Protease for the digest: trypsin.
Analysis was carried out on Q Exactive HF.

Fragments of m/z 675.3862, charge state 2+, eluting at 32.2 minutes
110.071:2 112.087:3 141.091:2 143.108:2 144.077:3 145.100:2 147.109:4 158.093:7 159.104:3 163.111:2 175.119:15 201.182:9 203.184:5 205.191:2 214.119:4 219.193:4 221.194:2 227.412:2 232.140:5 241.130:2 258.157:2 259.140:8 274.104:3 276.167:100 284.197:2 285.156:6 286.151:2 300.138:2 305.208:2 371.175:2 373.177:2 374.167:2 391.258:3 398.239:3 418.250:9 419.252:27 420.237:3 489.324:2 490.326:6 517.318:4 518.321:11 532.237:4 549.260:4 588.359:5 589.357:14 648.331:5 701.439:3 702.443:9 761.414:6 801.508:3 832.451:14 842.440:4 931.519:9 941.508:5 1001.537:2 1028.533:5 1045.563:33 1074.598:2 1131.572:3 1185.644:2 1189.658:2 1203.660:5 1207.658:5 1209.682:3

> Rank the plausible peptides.
1) [iTRAQ8plex]-NVALVTGDTR, probability 99%

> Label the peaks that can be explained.
175.119 y1; 276.167 y2; 549.260 y5; 648.331 y6; 761.414 y7; 832.451 y8; 931.519 y9; 419.252 b1; 518.321 b2; 589.357 b3; 702.443 b4; 801.508 b5; 1074.598 b8; 158.093 y1-NH3; 258.157 y2-H2O; 259.140 y2-NH3; 373.177 y3-H2O; 374.167 y3-NH3; 532.237 y5-NH3; 391.258 a1; 490.326 a2; 274.104 internal-TGD; 284.197 internal-VAL; 112.087 immonium R-NH3

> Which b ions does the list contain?
b1, b2, b3, b4, b5 and b8.